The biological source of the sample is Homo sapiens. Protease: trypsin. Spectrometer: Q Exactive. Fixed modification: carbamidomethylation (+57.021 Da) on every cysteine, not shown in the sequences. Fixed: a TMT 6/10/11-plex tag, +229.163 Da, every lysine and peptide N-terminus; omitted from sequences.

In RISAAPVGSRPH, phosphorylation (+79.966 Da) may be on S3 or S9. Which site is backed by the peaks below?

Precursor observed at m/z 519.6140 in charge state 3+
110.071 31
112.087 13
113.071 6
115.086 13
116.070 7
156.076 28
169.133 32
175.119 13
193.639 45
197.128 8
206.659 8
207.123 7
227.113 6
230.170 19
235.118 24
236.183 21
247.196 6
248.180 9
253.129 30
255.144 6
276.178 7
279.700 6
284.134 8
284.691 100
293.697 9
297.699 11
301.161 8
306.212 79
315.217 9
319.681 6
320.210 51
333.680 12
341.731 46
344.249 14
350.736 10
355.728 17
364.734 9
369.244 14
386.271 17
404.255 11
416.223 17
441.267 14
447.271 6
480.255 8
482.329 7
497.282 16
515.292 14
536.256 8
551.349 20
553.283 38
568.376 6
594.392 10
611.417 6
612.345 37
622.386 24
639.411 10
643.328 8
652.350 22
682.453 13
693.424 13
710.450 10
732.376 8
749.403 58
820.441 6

S3 carries the modification: RIS(+79.97)AAPVGSRPH. Looking at y(5) at 553.283, y(6) at 652.350 and y(7) at 749.403, the match is with S3, not with S9.

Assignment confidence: 0.99
Ion assignments:
284.691  b(3)-H3PO4++
749.403  y(7)
320.210  b(4)-H3PO4++
193.639  b(1)++
553.283  y(5)
169.133  PV-CO internal
110.071  imm H
253.129  y(2)
156.076  y(1)
235.118  y(2)-H2O
652.350  y(6)
230.170  cleaved tag
386.271  b(1)
355.728  b(5)-H3PO4++
497.282  PVGSR internal
112.087  imm R-NH3
333.680  b(3)++
404.255  b(6)-H3PO4++
710.450  b(5)-H3PO4
639.411  b(4)-H3PO4
536.256  y(5)-NH3
197.128  PV internal
301.161  GSR internal
732.376  y(7)-NH3
482.329  b(2)-NH3
568.376  b(3)-H3PO4
820.441  y(8)